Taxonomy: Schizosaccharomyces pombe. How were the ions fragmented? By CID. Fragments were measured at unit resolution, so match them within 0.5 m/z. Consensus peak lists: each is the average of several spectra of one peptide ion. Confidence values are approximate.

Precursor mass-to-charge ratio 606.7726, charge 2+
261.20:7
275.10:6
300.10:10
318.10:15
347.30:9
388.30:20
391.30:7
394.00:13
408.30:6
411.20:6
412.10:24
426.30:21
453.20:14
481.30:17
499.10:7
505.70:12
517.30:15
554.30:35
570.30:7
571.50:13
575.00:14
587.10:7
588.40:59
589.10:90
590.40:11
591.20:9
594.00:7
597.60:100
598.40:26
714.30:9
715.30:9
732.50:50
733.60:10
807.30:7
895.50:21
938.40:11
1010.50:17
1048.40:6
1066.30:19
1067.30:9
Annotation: {"275.10": "y2+", "388.30": "y3+", "517.30": "y4+", "732.50": "y6+", "895.50": "y7+", "1010.50": "y8+", "505.70": "y8++", "318.10": "b3+", "481.30": "b4+", "938.40": "b8+", "300.10": "b3-H2O+", "807.30": "b7-H2O+", "1048.40": "b9-H2O+", "453.20": "a4+", "597.60": "precursor-H2O++", "733.60": "y6+ 13C"}
Peptide call: DSDYQSELQK
Probability correct: 0.99
Mods: none
Formula: C50H77N13O22
Matched intensity: 44%
Protein match: Structural maintenance of chromosomes protein 4 (cut3, P41004)
Taxon: Schizosaccharomyces pombe
Order taken from the database: D1-S2, Q5-S6, Q9-K10